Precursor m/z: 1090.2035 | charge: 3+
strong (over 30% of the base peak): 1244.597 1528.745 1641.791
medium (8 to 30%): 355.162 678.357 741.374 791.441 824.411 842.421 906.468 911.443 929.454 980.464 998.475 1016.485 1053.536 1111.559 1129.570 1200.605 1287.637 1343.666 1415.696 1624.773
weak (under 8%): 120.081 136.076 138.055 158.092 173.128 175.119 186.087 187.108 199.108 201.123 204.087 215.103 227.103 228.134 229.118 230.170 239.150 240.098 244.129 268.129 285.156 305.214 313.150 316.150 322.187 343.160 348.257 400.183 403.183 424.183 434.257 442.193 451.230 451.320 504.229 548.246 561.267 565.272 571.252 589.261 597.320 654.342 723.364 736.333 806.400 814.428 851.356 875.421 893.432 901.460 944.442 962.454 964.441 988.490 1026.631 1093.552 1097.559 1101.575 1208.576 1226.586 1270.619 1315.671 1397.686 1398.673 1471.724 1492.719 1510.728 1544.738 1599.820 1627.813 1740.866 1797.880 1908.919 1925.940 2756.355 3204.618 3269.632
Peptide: (tmtpro)-EYGSTSSIDVQGVPEQSFFDILNEFR (prob. 99%)
Mods: a TMTpro tag on the N-terminus | Molecular formula: C140[13C]7H219N33[15N]2O49 | Intensity explained: 89% | Cleavages seen: 25 of 25 | Order not shown by the fragments: none
Peak annotations:
m/z 175.119: y1
m/z 322.187: y2
m/z 451.230: y3
m/z 565.272: y4
m/z 678.357: y5
m/z 791.441: y6
m/z 906.468: y7
m/z 1053.536: y8
m/z 1200.605: y9
m/z 1287.637: y10
m/z 1415.696: y11
m/z 1544.738: y12
m/z 1641.791: y13
m/z 1740.866: y14
m/z 1797.880: y15
m/z 1925.940: y16
m/z 434.257: b1
m/z 597.320: b2
m/z 654.342: b3
m/z 741.374: b4
m/z 842.421: b5
m/z 929.454: b6
m/z 1016.485: b7
m/z 1129.570: b8
m/z 1244.597: b9
m/z 1343.666: b10
m/z 1471.724: b11
m/z 1528.745: b12
m/z 1627.813: b13
m/z 158.092: y1-NH3
m/z 548.246: y4-NH3
m/z 1270.619: y10-NH3
m/z 1397.686: y11-H2O
m/z 1398.673: y11-NH3
m/z 1624.773: y13-NH3
m/z 1908.919: y16-NH3
m/z 723.364: b4-H2O
m/z 824.411: b5-H2O
m/z 911.443: b6-H2O
m/z 998.475: b7-H2O
m/z 1111.559: b8-H2O
m/z 1226.586: b9-H2O
m/z 1510.728: b12-H2O
m/z 814.428: a5
m/z 901.460: a6
m/z 988.490: a7
m/z 1101.575: a8
m/z 1315.671: a10
m/z 1599.820: a13
m/z 173.128: int(SI-CO)
m/z 186.087: int(QG)
m/z 187.108: int(DV-CO)
m/z 199.108: int(PE-CO)
m/z 201.123: int(SI)
m/z 215.103: int(DV)
m/z 227.103: int(PE)
m/z 228.134: int(VQ)
m/z 229.118: int(ID)
m/z 285.156: int(VQG)
m/z 316.150: int(SID)
m/z 343.160: int(DVQ)
m/z 355.162: int(PEQ)
m/z 400.183: int(DVQG)
m/z 403.183: int(SSID)
m/z 442.193: int(PEQS)
m/z 589.261: int(PEQSF)
m/z 736.333: int(PEQSFF)
m/z 120.081: Imm-F
m/z 136.076: Imm-Y
m/z 305.214: cleaved tag

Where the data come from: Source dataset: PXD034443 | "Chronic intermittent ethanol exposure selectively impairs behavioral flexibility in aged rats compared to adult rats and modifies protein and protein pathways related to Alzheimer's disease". Organism: Rattus norvegicus. The sample: material: hippocampus; time: aged (70 weeks old at start); tmt mix: ethanol gavage and water gavage rats; fraction: 23. Protease for the digest: trypsin. Instrument: Q Exactive HF.